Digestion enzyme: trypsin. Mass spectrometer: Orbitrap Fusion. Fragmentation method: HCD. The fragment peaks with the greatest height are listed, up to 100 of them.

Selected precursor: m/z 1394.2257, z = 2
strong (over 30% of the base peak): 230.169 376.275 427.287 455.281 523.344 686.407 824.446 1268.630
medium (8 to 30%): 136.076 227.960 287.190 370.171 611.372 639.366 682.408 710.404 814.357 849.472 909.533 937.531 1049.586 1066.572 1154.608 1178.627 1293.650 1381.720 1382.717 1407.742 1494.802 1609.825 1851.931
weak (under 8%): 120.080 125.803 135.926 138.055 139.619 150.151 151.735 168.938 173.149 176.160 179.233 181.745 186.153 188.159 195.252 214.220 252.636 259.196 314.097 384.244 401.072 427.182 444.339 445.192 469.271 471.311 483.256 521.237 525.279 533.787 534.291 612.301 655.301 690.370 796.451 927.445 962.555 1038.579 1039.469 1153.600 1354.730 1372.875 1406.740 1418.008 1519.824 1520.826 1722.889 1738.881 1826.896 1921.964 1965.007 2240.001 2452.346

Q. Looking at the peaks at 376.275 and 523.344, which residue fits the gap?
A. With a residue mass of 147.068, phenylalanine (F) matches the gap of 147.069.

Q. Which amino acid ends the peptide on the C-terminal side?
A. Lysine [K].

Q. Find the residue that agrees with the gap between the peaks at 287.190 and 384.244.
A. The peaks are 97.054 apart, matching proline (P) with residue mass 97.053.

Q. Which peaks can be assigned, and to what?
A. immonium F at 120.080, immonium Y at 136.076, intact tag at 230.169, a1 at 259.196, b1 at 287.190, internal-PSAN at 370.171, y1 at 376.275, b2 at 384.244, a3 at 427.287, internal-IESD at 445.192, b3 at 455.281, internal-PSANI at 483.256, y2 at 523.344, a5 at 611.372, internal-PSANIE at 612.301, b5 at 639.366, a6 at 682.408, y3 at 686.407, b6 at 710.404, a7 at 796.451, b7 at 824.446, y4 at 849.472, a8 at 909.533, b8 at 937.531, y5 at 962.555, a9 at 1038.579, y6 at 1049.586, b9 at 1066.572, b10 at 1153.600, y7 at 1178.627, b11 at 1268.630, y8 at 1293.650, b12 at 1381.720, b12 isotope at 1382.717, y9 at 1406.740, y9 isotope at 1407.742, b13 at 1494.802, y10 at 1519.824, y10 isotope at 1520.826, b14 at 1609.825, b15 at 1738.881, b17-NH3 at 1921.964

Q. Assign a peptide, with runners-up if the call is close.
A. (+229.16)-GPAPSANIESDIIDESLYYFK(+229.16)
Chance of being right: 0.99

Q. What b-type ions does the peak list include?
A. b1, b2, b3, b5, b6, b7, b8, b9, b10, b11, b12, b13, b14 and b15.

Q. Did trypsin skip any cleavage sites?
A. No, none.